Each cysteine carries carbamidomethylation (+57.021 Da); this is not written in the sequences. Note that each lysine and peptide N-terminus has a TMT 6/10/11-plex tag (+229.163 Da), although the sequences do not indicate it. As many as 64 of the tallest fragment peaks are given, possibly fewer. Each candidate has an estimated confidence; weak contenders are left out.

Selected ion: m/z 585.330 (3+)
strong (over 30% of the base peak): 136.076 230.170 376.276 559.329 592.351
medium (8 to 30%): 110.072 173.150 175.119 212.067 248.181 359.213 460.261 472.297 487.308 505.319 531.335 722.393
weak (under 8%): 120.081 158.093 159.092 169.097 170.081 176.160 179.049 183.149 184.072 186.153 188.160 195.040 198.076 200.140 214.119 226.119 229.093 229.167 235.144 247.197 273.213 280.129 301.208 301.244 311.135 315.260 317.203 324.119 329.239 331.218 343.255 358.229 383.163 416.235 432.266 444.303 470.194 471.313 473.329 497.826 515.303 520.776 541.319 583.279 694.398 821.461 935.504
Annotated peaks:
| m/z | ion |
|---|---|
| 376.28 | y1 |
| 505.32 | y2 |
| 592.35 | y3 |
| 359.21 | b1 |
| 460.26 | b2 |
| 559.33 | b3 |
| 722.39 | b4 |
| 821.46 | b5 |
| 935.50 | b6 |
| 487.31 | y2-H2O |
| 541.32 | b3-H2O |
| 331.22 | a1 |
| 432.27 | a2 |
| 531.34 | a3 |
| 694.40 | a4 |
| 214.12 | internal-VN |
| 229.09 | internal-NN |
| 136.08 | Y immonium |
| 230.17 | whole tag |
Interpretation: ETVYVNNLSEK
Match probability: 0.99
Modified residues: only the fixed ones
Formula: C72[13C]8H130N16[15N]2O25
Monoisotopic mass: 1752.9664 Da
Intensity explained: 62%
Observed mass: 1752.968 Da

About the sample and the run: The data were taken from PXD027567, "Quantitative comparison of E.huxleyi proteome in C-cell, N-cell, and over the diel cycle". Species sampled: Emiliania huxleyi. Cells sonicated in SDS buffer, FASP/on-filter tryptic digest, TMT labelling, C18 desalting; nanoLC (EASY-nLC 1000, C18, 4 h gradient) on Q Exactive HF. Peptides were generated by digestion with trypsin. The fragmentation method was HCD, and the measurements were made on Q Exactive HF.